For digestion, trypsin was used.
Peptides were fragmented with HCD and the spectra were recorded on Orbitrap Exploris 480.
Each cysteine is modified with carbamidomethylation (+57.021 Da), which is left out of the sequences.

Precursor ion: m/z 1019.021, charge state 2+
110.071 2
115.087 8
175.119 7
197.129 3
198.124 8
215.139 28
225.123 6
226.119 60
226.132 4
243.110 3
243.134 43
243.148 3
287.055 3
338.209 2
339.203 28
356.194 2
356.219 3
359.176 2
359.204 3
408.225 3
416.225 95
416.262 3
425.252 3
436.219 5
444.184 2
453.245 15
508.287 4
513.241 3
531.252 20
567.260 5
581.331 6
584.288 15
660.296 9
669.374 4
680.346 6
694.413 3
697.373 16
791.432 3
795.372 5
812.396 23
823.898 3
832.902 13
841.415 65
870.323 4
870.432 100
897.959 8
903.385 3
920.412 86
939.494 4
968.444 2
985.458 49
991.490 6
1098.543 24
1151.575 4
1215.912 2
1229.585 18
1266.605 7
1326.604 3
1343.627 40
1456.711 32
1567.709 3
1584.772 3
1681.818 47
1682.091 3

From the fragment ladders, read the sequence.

The precursor is at m/z 1019.021, its charge is 2+, and its neutral mass is 2036.027 Da.

With water plus a proton (19.018) as the starting point, the y ladder from the C-terminus reads:
y1 175.119: +156.101 = R
y3 359.204: +184.085 = a gap that fits P + S (order open)
y4 416.225: +57.021 = G
y5 531.252: +115.027 = maybe D
y6 660.296: +129.044 = E
y8 870.432: +210.136 = a gap that fits L/I + P (order open)
y9 985.458: +115.026 = D
y10 1098.543: +113.085 = L/I
y11 1229.585: +131.042 = M
y12 1343.627: +114.042 = N
y13 1456.711: +113.084 = L/I
y14 1584.772: +128.061 = Q
y15 1681.818: +97.046 = P
Beyond the last y ion, up to the whole peptide (MH+): 355.22 = a gap that this step does not resolve

Here is the b series, read from the N-terminus and starting from a proton (1.007):
b2 243.134: +242.127 = a gap that fits E + L/I, or K + N (order open)
b3 356.219: +113.085 = L/I
b5 581.331: +225.112 = a gap that fits P + Q (order open)
b6 694.413: +113.082 = L/I
b8 939.494: +245.081 = a gap that fits M + N (order open)

Putting the steps together: [242.127]LPQLNMLD[210.136]E[115.027]G[184.085]R. This is not a full sequence. L stands for leucine or isoleucine, which have the same mass.

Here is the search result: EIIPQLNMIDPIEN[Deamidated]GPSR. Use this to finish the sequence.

- EI: calculated 242.127, observed 242.127
- PI: calculated 210.137, observed 210.136
- N[Deamidated]: calculated 115.027, observed 115.027
- PS: calculated 184.085, observed 184.085
Total: 2036.025 Da calculated, 2036.027 Da from the precursor.

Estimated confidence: confident
Annotation: y1 at 175.12 | internal PQ-CO at 198.12 | a2 at 215.14 | b2-H2O at 225.12 | internal PQ at 226.12 | b2 at 243.13 | b3-H2O at 338.21 | internal IPQ at 339.20 | internal QLN at 356.19 | b3 at 356.22 | internal LNM at 359.18 | y3 at 359.20 | y4 at 416.23 | internal PQLN at 453.25 | y5-H2O at 513.24 | y5 at 531.25 | b5 at 581.33 | internal PQLNM at 584.29 | y6 at 660.30 | b6 at 694.41 | internal PQLNMI at 697.37 | b7-NH3 at 791.43 | y15-NH3²⁺ at 832.90 | y15²⁺ at 841.42 | y8 at 870.43 | y16²⁺ at 897.96 | b8 at 939.49 | y9 at 985.46 | y10 at 1098.54 | y11 at 1229.59 | y12-NH3 at 1326.60 | y12 at 1343.63 | y13 at 1456.71 | y14 at 1584.77 | y15 at 1681.82